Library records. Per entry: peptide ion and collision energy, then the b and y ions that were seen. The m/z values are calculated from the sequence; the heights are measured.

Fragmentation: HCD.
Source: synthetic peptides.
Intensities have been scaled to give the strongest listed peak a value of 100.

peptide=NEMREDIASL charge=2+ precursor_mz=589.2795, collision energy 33
132.102 31 y1
219.134 63 y2
244.093 8 b2
290.171 2 y3
375.133 2 b3
388.156 10 b6(2+)
444.698 1 b7(2+)
531.234 3 b4
660.277 2 b5
775.304 100 b6
888.388 53 b7
934.466 11 y8
959.425 64 b8
1046.457 15 b9
1063.509 1 y9

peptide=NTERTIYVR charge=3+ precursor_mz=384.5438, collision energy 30
175.119 38 y1
216.098 2 b2
219.129 8 y3(2+)
274.187 32 y2
404.245 26 y6(2+)
437.251 100 y3
468.767 42 y7(2+)
519.291 43 y8(2+)
550.335 9 y4
602.289 3 b5
651.382 11 y5

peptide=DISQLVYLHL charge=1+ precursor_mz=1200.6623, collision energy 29
229.118 14 b2
269.161 100 y2
316.150 3 b3
382.245 44 y3
444.209 33 b4
545.308 90 y4
557.293 75 b5
644.377 28 y5
656.361 77 b6
757.461 12 y6
819.425 68 b7
885.519 3 y7
932.509 33 b8
972.551 10 y8
1069.568 55 b9
1085.635 8 y9

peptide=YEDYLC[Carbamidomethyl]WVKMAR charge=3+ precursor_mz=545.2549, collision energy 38
175.119 22 y1
246.156 12 y2
293.113 15 b2
377.197 29 y3
395.723 9 y6(2+)
408.140 22 b3
475.739 38 y7(2+)
505.292 57 y4
532.281 19 y8(2+)
604.360 63 y5
613.812 10 y9(2+)
671.326 9 y10(2+)
735.847 4 y11(2+)
790.439 82 y6
950.470 100 y7
1063.554 26 y8
1226.617 3 y9
1341.644 1 y10

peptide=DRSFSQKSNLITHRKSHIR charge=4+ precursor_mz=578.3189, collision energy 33
175.119 19 y1
272.135 2 b2
359.167 2 b3
398.749 2 y6(2+)
467.278 6 y7(2+)
468.730 15 b8(2+)
487.951 6 y12(3+)
506.236 13 b4
512.294 2 y4
517.802 23 y8(2+)
525.752 4 b9(2+)
530.650 11 y13(3+)
582.294 2 b10(2+)
593.268 23 b5
630.886 23 y10(2+)
640.389 4 y5
680.380 6 y17(3+)
687.907 45 y11(2+)
712.719 8 b18(3+)
721.326 36 b6
731.423 100 y12(2+)
732.414 30 y18(3+)
795.471 17 y13(2+)
849.421 9 b7

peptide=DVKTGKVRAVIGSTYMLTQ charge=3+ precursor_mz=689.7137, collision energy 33
147.076 100 y1
215.103 4 b2
248.124 65 y2
343.198 9 b3
361.208 4 y3
444.245 5 b4
501.267 2 b5
527.822 2 b10(2+)
584.364 3 b11(2+)
612.875 1 b12(2+)
629.362 1 b6
656.391 3 b13(2+)
706.915 20 b14(2+)
788.446 28 b15(2+)
853.967 23 b16(2+)
910.509 6 b17(2+)
961.032 3 b18(2+)

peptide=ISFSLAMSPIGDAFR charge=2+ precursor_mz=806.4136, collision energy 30
175.119 7 y1
201.123 20 b2
322.187 4 y2
348.192 6 b3
388.208 1 y7(2+)
393.224 20 y3
435.224 11 b4
508.251 1 y4
548.308 4 b5
565.273 10 y5
589.305 1 y11(2+)
678.357 4 y6
750.385 4 b7
775.410 75 y7
837.417 1 b8
862.442 84 y8
993.482 83 y9
1064.519 100 y10
1177.603 28 y11
1264.635 32 y12
1411.704 6 y13
1498.736 5 y14

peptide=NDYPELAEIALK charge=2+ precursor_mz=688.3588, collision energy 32
147.113 7 y1
230.077 56 b2
260.197 6 y2
331.234 6 y3
393.140 37 b3
444.318 8 y4
492.292 30 y9(2+)
573.361 5 y5
573.824 6 y10(2+)
644.398 12 y6
757.482 15 y7
886.524 12 y8
983.577 100 y9
1146.641 10 y10

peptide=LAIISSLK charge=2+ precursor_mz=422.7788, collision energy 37
147.113 52 y1
185.128 83 b2
260.197 42 y2
298.213 18 b3
347.229 44 y3
434.261 100 y4
547.345 54 y5
660.429 25 y6
731.466 18 y7

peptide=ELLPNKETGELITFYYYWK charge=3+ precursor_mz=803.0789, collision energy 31
147.113 19 y1
243.134 94 b2
333.192 46 y2
356.218 18 b3
491.764 3 b9(2+)
496.255 41 y3
556.285 14 b10(2+)
612.827 9 b11(2+)
659.319 42 y4
719.893 7 b13(2+)
822.382 57 y5
920.961 3 y14(2+)
969.451 56 y6
982.520 31 b9
1026.509 23 y16(2+)
1070.498 100 y7
1083.051 3 y17(2+)
1111.563 34 b10
1183.582 25 y8
1224.647 23 b11

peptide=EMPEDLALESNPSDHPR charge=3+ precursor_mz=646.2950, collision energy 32
175.119 16 y1
205.119 3 y3(2+)
261.090 13 b2
272.172 40 y2
354.675 63 y6(2+)
409.231 47 y3
411.696 7 y7(2+)
455.212 35 y8(2+)
519.734 5 y9(2+)
524.258 12 y4
576.276 10 y10(2+)
611.290 17 y5
611.794 16 y11(2+)
668.336 8 y12(2+)
708.342 100 y6
725.850 13 y13(2+)
786.334 3 b7
790.371 14 y14(2+)
822.385 18 y7
838.897 43 y15(2+)
909.417 35 y8
1038.460 22 y9
1151.544 18 y10
1222.581 11 y11